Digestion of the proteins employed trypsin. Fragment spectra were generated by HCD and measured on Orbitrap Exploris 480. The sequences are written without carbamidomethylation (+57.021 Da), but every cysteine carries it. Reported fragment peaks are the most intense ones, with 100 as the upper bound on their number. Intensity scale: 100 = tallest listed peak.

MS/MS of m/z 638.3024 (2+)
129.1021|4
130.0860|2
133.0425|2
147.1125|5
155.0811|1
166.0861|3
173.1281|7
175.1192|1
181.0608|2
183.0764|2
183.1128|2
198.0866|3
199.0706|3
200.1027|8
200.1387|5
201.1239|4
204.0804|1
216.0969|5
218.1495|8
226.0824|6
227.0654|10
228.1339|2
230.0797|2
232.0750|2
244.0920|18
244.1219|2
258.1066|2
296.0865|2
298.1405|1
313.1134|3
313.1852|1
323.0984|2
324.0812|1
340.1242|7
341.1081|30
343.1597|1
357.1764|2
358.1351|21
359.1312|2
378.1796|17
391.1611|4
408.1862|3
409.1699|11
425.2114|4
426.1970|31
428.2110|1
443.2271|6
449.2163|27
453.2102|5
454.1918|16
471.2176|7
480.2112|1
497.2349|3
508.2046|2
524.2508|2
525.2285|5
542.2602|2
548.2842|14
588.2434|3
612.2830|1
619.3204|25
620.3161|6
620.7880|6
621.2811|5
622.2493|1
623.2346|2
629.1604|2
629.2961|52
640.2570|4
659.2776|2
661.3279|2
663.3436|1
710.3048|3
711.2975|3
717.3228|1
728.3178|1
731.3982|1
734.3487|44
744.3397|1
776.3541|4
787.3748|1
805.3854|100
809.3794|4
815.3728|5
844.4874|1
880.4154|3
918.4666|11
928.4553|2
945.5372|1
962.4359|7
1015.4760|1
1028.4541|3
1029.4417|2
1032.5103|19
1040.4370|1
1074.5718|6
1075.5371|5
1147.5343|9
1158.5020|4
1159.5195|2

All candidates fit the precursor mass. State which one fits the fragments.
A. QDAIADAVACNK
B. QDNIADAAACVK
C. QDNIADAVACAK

C (QDNIADAVACAK).

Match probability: 0.99
Peak labels: {"y1": 147.1125, "y2": 218.1495, "y3": 378.1796, "y4": 449.2163, "y5": 548.2842, "y6": 619.3204, "y7": 734.3487, "y8": 805.3854, "y9": 918.4666, "y10": 1032.5103, "y11": 1147.5343, "b2": 244.0920, "b3": 358.1351, "b4": 471.2176, "b5": 542.2602, "b7": 728.3178, "y1-H2O": 129.1021, "y1-NH3": 130.0860, "y2-H2O": 200.1387, "y2-NH3": 201.1239, "y7-NH3": 717.3228, "y8-H2O": 787.3748, "y10-NH3": 1015.4760, "b2-H2O": 226.0824, "b2-NH3": 227.0654, "b3-H2O": 340.1242, "b3-NH3": 341.1081, "b4-H2O": 453.2102, "b4-NH3": 454.1918, "b5-NH3": 525.2285, "b6-NH3": 640.2570, "b7-H2O": 710.3048, "b7-NH3": 711.2975, "b8-H2O": 809.3794, "b9-H2O": 880.4154, "b10-H2O": 1040.4370, "a2": 216.0969, "a4": 443.2271, "precursor-H2O 2+": 629.2961, "int. AC-CO": 204.0804, "int. NI": 228.1339, "int. AC": 232.0750, "int. ADA": 258.1066, "int. DNI": 343.1597, "int. ADAV": 357.1764, "C(cam) immonium": 133.0425}